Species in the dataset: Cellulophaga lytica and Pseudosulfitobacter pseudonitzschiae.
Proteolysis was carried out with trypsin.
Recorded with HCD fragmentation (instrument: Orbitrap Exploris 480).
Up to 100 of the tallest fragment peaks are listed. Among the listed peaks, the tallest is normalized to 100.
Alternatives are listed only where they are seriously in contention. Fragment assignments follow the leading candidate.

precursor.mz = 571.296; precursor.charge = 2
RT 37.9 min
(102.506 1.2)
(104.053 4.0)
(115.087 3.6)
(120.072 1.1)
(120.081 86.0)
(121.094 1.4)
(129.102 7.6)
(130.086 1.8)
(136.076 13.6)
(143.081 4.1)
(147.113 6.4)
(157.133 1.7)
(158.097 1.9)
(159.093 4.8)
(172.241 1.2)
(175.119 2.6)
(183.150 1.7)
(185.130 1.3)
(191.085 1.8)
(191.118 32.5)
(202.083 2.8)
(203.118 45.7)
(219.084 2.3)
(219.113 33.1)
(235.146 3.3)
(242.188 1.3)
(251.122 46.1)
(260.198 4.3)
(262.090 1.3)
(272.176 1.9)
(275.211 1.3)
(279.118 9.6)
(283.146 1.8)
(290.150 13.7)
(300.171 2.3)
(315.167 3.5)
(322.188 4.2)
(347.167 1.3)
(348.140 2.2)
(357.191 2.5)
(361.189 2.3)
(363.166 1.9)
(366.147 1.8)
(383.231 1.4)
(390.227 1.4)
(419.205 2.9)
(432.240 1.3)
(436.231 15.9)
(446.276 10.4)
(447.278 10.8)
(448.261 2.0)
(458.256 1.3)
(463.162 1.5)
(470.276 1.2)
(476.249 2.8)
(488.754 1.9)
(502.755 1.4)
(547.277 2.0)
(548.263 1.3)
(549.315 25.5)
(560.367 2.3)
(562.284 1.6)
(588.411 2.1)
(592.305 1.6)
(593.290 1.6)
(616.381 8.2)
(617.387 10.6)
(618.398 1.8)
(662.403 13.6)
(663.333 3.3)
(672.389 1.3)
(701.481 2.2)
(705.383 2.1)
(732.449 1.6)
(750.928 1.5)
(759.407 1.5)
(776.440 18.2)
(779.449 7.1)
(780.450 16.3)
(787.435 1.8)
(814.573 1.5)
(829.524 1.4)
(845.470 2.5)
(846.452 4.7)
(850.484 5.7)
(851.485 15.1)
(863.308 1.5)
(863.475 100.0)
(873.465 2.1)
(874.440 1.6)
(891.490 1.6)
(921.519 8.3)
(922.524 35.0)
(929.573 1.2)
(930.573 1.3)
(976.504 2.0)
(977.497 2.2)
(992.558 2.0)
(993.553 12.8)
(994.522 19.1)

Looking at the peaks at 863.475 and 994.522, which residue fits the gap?
Spacing 131.047 -> methionine (M), residue mass 131.040.

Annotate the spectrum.
y1 +R at 175.119, y2 +F at 322.188, y3 +N at 436.231, y4 +L at 549.315, y5 +L at 662.403, y6 +N at 776.440, y7 +S at 863.475, y7++ at 432.240, y8 +M at 994.522, b2 +FM at 279.118, b3 +S at 366.147, y3-NH3 at 419.205, y6-NH3 at 759.407, y7-H2O at 845.470, y7-NH3 at 846.452, y8-H2O at 976.504, y8-NH3 at 977.497, y8-H2O++ at 488.754, b3-H2O at 348.140, b4-NH3 at 463.162, a2 at 251.122, parent-H2O++ at 562.284, internal SN at 202.083, internal SNL at 315.167, Imm-M at 104.053, Imm-F at 120.081

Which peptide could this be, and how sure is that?
1. FMSNLLNFR - 0.99
Likely interfering peptide: FAAAYGIWLK/2 at m/z 570.32, with y1 at 147.113, b2 at 219.113, y2 at 260.198, b3 at 290.150, b4 at 361.189, y3 at 446.276, y5 at 616.381, y6 at 779.449, y7 at 850.484, y8 at 921.519, y9 at 992.558